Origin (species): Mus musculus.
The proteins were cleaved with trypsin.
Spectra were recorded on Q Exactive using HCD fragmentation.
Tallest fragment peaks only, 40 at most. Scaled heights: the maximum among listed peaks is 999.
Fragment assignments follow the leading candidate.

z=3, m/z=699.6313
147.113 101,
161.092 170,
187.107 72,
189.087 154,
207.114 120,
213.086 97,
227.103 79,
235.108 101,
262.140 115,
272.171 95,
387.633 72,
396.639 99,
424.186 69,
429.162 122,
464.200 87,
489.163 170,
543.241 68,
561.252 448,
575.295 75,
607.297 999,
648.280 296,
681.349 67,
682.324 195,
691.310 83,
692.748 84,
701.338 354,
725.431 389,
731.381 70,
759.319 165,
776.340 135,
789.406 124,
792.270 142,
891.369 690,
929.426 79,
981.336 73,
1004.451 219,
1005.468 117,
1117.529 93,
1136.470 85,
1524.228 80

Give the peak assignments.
[(147.113, "y1"), (262.140, "y2"), (464.200, "y4"), (561.252, "y5"), (648.280, "y6"), (776.340, "y7"), (891.369, "y8"), (1004.451, "y9"), (1117.529, "y10"), (189.087, "b2"), (543.241, "y5-H2O"), (759.319, "y7-NH3"), (161.092, "a2"), (429.162, "int PDTD")]

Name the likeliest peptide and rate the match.
1. TSPDTDSEM[+15.9949]LIDQSPSDDK: 0.99

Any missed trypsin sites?
No, none.